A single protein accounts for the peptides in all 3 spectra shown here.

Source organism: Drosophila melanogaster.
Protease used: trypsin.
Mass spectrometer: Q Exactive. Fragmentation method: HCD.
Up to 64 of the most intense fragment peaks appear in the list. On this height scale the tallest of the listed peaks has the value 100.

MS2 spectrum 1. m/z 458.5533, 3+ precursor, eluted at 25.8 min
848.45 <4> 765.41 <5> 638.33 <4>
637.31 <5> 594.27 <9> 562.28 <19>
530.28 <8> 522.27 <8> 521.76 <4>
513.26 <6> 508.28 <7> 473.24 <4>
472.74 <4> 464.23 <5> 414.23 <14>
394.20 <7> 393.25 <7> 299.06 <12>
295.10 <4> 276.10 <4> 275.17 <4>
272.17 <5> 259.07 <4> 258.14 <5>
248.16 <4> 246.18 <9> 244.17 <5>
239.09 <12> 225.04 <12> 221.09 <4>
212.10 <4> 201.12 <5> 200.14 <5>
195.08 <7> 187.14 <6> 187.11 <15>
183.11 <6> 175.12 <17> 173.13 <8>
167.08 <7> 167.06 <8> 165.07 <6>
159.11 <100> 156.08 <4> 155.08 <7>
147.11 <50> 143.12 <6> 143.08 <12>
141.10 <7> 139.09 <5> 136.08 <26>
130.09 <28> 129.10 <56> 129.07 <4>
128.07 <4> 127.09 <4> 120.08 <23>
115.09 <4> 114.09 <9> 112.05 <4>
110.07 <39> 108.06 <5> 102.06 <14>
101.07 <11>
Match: SVM(+15.99)QM(+15.99)KEDFVK
Est. probability: 99%
Ions assigned:
* 159.11 = a2
* 129.10 = y1-H2O
* 147.11 = y1
* 130.09 = y1-NH3
* 120.08 = F immonium
* 562.28 = y9-CH4SO 2+
* 187.11 = b2
* 102.06 = E immonium
* 101.07 = Q immonium
* 246.18 = y2
* 594.27 = y9 2+
* 508.28 = y4
* 393.25 = y3
* 765.41 = y6
* 637.31 = y5
* 848.45 = y7-CH4SO

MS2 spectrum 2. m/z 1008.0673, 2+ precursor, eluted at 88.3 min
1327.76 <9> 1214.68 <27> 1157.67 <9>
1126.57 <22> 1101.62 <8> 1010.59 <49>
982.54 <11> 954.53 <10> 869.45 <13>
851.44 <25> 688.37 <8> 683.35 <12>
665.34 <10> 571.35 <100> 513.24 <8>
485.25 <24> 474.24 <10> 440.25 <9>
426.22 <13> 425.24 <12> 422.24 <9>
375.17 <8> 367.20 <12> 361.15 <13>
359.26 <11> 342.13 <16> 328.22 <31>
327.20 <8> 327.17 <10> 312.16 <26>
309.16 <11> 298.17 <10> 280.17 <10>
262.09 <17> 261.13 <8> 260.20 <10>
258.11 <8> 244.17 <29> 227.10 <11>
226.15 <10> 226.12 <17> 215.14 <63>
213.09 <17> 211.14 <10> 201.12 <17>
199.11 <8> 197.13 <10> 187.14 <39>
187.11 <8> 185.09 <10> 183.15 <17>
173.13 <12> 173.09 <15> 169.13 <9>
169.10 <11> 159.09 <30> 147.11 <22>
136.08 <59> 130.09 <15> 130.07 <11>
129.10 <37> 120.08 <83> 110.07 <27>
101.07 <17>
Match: TIIVNM(+15.99)IGFPQTIPDVLK
Est. probability: 99%
Ions assigned:
* 571.35 = y5
* 120.08 = F immonium
* 215.14 = b2
* 1010.59 = y9
* 187.14 = a2
* 129.10 = y1-H2O
* 328.22 = b3
* 1214.68 = y11
* 312.16 = int(PDV)
* 147.11 = y1
* 101.07 = Q immonium
* 130.09 = y1-NH3
* 361.15 = int(VNM(+15.99))
* 425.24 = int(IPDV)
* 309.16 = int(PQT-H2O)
* 359.26 = y3
* 327.17 = int(PQT)
* 197.13 = b2-H2O
* 260.20 = y2
* 474.24 = int(IVNM(+15.99))
* 1157.67 = y10
* 1327.76 = y12
* 688.37 = b6
* 327.20 = int(IVN)
* 375.17 = int(NM(+15.99)I)

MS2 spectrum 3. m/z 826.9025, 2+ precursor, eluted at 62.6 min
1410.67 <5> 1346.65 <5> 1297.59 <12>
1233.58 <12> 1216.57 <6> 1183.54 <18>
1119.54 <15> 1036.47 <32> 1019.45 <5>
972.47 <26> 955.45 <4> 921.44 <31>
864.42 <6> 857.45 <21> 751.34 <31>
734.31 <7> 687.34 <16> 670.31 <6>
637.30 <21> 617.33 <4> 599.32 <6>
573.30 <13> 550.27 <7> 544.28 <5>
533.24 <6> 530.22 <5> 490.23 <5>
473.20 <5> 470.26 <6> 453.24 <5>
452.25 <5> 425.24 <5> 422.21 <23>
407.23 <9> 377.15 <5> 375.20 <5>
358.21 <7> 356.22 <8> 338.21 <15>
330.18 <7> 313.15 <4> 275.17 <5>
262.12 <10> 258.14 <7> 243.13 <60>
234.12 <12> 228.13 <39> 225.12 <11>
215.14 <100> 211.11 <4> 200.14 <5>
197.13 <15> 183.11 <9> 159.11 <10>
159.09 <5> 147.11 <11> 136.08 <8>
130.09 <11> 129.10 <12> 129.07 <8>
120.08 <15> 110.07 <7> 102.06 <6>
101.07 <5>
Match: EILNFDGLNSQM(+15.99)QK
Est. probability: 99%
Ions assigned:
* 215.14 = a2
* 243.13 = b2
* 228.13 = int(LN)
* 1036.47 = y9
* 921.44 = y8
* 751.34 = y6
* 972.47 = y9-CH4SO
* 422.21 = y3
* 637.30 = y5
* 857.45 = y8-CH4SO
* 1183.54 = y10
* 687.34 = y6-CH4SO
* 1119.54 = y10-CH4SO
* 120.08 = F immonium
* 338.21 = b3-H2O
* 573.30 = y5-CH4SO
* 1297.59 = y11
* 234.12 = int(NF-CO)
* 1233.58 = y11-CH4SO
* 129.10 = y1-H2O
* 225.12 = b2-H2O
* 147.11 = y1
* 130.09 = y1-NH3
* 262.12 = int(NF)
* 356.22 = b3
* 734.31 = y6-NH3
* 258.14 = y2-NH3
* 550.27 = y4
* 599.32 = b5-H2O
* 470.26 = b4
* 864.42 = y7
* 533.24 = y4-NH3
* 102.06 = a1
* 452.25 = b4-H2O
* 275.17 = y2
* 375.20 = int(LNF)
* 101.07 = Q immonium
* 200.14 = int(LN-CO)
* 377.15 = int(NFD)
* 1019.45 = y9-NH3
* 1410.67 = y12
* 453.24 = b4-NH3
* 490.23 = int(LNFD)
* 617.33 = b5

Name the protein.
Ribosome-recycling factor, mitochondrial (mRRF1, Q8T0M6).

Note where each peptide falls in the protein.
EILNFDGLNSQMQK (73-86), SVMQMKEDFVK (87-97), TIIVNMIGFPQTIPDVLK (135-152).

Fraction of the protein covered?
They cover 17% of the protein, 43 of its 254 residues.